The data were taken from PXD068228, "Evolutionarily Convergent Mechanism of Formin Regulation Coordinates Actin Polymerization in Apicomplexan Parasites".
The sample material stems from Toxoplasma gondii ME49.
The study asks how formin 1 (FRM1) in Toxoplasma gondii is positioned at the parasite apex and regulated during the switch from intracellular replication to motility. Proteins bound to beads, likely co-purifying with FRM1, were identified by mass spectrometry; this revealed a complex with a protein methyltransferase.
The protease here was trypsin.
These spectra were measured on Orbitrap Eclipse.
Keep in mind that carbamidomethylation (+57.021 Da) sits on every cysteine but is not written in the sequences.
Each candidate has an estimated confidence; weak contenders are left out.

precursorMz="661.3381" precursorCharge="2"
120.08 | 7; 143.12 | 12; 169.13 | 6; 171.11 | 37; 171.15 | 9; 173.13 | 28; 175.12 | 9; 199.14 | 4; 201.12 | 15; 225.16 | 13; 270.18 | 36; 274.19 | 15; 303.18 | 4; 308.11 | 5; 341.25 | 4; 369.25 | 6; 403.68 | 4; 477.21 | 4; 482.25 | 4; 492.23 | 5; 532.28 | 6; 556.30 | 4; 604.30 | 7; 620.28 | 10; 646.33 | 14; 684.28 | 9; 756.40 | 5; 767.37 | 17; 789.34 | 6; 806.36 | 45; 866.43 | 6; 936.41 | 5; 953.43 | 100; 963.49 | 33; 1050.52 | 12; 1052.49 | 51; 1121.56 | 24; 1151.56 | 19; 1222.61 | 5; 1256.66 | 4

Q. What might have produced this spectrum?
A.
- VAVVFCNTQQR, probability 0.99

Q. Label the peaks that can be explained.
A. [(953.43, "y7"), (1052.49, "y8"), (806.36, "y6"), (171.11, "b2"), (270.18, "b3"), (1151.56, "y9"), (646.33, "y5"), (143.12, "a2"), (171.15, "int VV-28"), (175.12, "y1"), (120.08, "imm(F)"), (532.28, "y4"), (369.25, "b4"), (789.34, "y6-17"), (1222.61, "y10"), (308.11, "int FC"), (341.25, "a4"), (199.14, "int VV"), (303.18, "y2"), (477.21, "y7^2"), (403.68, "y6^2")]
Likely interfering peptide: TVASPVYTGGDVR (2+), giving b2 201.12, y2 274.19, y6 604.30, y7 767.37, y9 963.49, y10 1050.52, y11 1121.56